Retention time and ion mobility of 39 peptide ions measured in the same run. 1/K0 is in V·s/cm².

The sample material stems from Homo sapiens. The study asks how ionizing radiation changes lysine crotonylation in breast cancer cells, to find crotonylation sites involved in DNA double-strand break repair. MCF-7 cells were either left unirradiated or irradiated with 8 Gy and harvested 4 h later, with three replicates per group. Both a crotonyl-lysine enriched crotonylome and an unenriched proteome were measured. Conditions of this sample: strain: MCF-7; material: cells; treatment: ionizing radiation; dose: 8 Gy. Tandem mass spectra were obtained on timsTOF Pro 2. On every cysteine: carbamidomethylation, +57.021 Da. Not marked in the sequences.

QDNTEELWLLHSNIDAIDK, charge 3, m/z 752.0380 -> 1/K0 0.980, RT 61.6 min
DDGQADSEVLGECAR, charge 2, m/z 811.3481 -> 1/K0 1.033, RT 19.4 min
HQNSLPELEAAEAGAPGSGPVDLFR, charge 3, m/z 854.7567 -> 1/K0 1.006, RT 60.5 min
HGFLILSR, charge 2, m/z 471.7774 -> 1/K0 0.842, RT 27.9 min
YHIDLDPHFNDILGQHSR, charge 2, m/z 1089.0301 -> 1/K0 1.214, RT 48.0 min
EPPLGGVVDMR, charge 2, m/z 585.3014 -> 1/K0 0.912, RT 36.5 min
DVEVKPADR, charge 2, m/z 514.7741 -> 1/K0 0.893, RT 5.3 min
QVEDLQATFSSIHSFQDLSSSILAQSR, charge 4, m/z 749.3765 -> 1/K0 1.035, RT 79.3 min
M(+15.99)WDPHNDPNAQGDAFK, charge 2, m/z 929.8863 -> 1/K0 1.113, RT 17.0 min
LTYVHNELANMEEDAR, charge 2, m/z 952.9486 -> 1/K0 1.152, RT 30.7 min
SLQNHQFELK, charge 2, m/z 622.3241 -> 1/K0 0.963, RT 13.3 min
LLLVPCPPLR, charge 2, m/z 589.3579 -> 1/K0 0.914, RT 55.7 min
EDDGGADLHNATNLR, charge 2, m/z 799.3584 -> 1/K0 1.055, RT 13.2 min
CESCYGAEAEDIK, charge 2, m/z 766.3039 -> 1/K0 1.010, RT 14.0 min
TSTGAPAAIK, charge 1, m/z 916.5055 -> 1/K0 1.116, RT 6.1 min
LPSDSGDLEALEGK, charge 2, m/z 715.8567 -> 1/K0 0.999, RT 35.3 min
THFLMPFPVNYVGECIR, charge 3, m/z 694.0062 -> 1/K0 0.908, RT 69.3 min
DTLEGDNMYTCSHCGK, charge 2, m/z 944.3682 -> 1/K0 1.128, RT 12.6 min
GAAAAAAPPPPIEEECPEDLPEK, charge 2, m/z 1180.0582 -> 1/K0 1.261, RT 38.4 min
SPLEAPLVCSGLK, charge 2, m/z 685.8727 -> 1/K0 0.979, RT 42.7 min
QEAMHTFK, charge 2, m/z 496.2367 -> 1/K0 0.847, RT 0.1 min
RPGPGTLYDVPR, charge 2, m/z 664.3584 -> 1/K0 0.989, RT 17.8 min
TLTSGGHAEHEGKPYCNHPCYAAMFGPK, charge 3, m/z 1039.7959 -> 1/K0 1.106, RT 16.4 min
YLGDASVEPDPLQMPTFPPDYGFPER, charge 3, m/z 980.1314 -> 1/K0 0.990, RT 80.2 min
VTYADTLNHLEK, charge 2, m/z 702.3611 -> 1/K0 1.057, RT 24.3 min
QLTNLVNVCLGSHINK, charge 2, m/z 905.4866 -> 1/K0 1.196, RT 41.1 min
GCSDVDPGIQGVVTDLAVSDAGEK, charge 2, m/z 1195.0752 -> 1/K0 1.292, RT 61.8 min
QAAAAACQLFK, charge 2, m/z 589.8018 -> 1/K0 0.905, RT 22.7 min
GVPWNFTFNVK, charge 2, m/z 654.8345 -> 1/K0 0.937, RT 63.4 min
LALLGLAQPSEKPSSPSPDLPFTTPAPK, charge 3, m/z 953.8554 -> 1/K0 1.020, RT 67.9 min
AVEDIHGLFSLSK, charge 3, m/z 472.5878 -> 1/K0 0.788, RT 45.7 min
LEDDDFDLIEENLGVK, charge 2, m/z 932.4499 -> 1/K0 1.129, RT 73.0 min
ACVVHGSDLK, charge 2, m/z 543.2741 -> 1/K0 0.896, RT 5.3 min
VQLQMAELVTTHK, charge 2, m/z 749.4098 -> 1/K0 1.049, RT 35.3 min
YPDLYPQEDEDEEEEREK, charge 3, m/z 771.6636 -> 1/K0 0.961, RT 24.9 min
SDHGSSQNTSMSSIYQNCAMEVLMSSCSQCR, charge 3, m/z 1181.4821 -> 1/K0 1.088, RT 59.3 min
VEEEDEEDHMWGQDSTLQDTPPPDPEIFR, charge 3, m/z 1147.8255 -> 1/K0 1.065, RT 59.2 min
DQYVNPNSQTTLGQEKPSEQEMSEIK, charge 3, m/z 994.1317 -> 1/K0 1.012, RT 32.3 min
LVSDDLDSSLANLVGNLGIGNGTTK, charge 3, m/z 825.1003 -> 1/K0 1.025, RT 83.0 min